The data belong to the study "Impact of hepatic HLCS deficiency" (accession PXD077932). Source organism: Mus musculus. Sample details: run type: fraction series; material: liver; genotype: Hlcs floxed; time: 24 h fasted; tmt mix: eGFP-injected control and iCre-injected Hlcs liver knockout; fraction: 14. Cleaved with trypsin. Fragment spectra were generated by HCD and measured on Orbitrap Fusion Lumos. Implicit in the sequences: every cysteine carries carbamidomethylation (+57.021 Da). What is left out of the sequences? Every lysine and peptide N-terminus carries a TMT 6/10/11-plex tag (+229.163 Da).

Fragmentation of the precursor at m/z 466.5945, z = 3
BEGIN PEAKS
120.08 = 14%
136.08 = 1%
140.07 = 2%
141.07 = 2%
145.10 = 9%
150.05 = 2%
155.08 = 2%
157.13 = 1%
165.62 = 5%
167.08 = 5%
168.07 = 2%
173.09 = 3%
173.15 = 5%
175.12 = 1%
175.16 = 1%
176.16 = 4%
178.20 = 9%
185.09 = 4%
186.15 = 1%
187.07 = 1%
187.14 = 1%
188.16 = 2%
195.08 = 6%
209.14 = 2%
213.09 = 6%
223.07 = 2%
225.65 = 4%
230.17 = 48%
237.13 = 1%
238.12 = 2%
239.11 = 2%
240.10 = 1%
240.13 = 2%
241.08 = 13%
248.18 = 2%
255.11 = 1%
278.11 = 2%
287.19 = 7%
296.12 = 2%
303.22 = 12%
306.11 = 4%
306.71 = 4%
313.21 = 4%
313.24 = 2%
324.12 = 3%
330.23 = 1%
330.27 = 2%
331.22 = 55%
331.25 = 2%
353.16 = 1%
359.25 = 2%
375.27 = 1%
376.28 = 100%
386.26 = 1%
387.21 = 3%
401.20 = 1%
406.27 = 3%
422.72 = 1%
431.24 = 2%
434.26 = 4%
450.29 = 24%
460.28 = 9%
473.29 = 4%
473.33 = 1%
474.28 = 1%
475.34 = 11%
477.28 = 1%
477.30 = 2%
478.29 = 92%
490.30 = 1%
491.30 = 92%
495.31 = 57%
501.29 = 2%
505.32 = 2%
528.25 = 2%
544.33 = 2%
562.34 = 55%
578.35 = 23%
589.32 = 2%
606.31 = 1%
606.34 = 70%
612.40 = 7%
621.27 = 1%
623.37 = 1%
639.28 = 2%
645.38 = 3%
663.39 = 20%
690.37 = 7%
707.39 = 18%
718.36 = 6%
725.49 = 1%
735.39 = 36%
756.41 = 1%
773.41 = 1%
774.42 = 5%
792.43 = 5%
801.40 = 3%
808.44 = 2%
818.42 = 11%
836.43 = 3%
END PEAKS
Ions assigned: {"y1 +K": 376.28, "y2 +D": 491.30, "y3 +A": 562.34, "y4 +T": 663.39, "y5 +E": 792.43, "b1 +T": 331.22, "b2 +F": 478.29, "b3 +Q": 606.34, "b4 +E": 735.39, "b5 +T": 836.43, "y1-NH3": 359.25, "y2-H2O": 473.29, "y2-NH3": 474.28, "y3-H2O": 544.33, "y4-H2O": 645.38, "y5-H2O": 774.42, "b2-H2O": 460.28, "b3-NH3": 589.32, "b4-NH3": 718.36, "b5-H2O": 818.42, "a1": 303.22, "a2": 450.29, "a3": 578.35, "a4": 707.39, "a5": 808.44, "int TA-CO": 145.10, "int TA-H2O": 155.08, "int TA": 173.09, "int AD": 187.07, "imm F": 120.08, "whole tag": 230.17}
Call: TFQETADK (high)
Chemical formula: C56[13C]8H102N12[15N]2O20 | Calculated mass: 1396.7604 Da | Precursor error: +0.9 ppm | Protein: Bile acid-CoA:amino acid N-acyltransferase (Baat, Q91X34) | Protein positions: 298-305 | Species: Mus musculus | Observed mass: 1396.762 Da